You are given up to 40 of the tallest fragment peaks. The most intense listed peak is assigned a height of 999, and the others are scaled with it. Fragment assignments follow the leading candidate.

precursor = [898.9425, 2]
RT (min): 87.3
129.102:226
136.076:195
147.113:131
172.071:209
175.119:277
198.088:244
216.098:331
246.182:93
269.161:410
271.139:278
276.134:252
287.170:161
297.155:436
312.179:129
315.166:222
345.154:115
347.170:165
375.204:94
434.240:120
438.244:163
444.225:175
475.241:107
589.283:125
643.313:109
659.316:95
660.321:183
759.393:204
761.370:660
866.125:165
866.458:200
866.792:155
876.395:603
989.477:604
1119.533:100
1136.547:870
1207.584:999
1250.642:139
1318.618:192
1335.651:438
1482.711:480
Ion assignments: 175.119 (y1 +R), 312.179 (y2 +H), 475.241 (y3 +Y), 589.283 (y4 +N), 660.321 (y5 +A), 761.370 (y6 +T), 876.395 (y7 +D), 989.477 (y8 +L), 1136.547 (y9 +F), 1207.584 (y10 +A), 1335.651 (y11 +Q), 1482.711 (y12 +F), 216.098 (b3 +GGT), 315.166 (b4 +V), 1318.618 (y11-NH3), 659.316 (y11-H2O^2), 198.088 (b3-H2O), 297.155 (b4-H2O), 444.225 (b5-H2O), 643.313 (b7-H2O), 287.170 (a4), 276.134 (FQ internal), 347.170 (FQA internal), 375.204 (VFQ internal), 136.076 (immonium Y)
Call: GGTVFQAFLDTANYHR
Probability correct: 0.99
Lower-ranked matches: none
Molecular formula: C81H117N23O24
Calculated monoisotopic mass: 1795.8642 Da
Mass error: +3.5 ppm
Matched intensity: 75%
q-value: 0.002
Specificity: one end was not made by the enzyme
Residues whose order the peaks leave open: G1-T3

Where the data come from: Cleavage enzyme: trypsin. MS instrument: Q Exactive HF-X | fragmentation: HCD.